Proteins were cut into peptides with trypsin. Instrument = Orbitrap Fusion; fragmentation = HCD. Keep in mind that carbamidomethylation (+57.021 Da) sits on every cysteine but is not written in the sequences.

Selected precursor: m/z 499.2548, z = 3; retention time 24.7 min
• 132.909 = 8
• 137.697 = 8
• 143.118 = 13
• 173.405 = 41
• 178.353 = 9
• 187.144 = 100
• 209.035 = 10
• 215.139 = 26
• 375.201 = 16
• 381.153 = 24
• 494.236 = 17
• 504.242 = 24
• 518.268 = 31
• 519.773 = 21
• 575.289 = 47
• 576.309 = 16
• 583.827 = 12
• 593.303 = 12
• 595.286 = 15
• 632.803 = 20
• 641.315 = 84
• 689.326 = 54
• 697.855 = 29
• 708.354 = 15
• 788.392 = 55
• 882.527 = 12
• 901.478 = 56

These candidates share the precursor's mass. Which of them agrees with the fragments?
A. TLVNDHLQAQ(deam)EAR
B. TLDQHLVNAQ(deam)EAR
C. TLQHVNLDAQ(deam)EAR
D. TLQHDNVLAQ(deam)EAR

B

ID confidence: confident, 99%
Explained peaks: a2 187.14, b2 215.14, y3 375.20, DQH internal 381.15, LDQH internal 494.24, y4 504.24, y9^2 519.77, y5 575.29, b5 595.29, y11-NH3^2 632.80, y11^2 641.32, y6 689.33, y12^2 697.86, y7 788.39, y8 901.48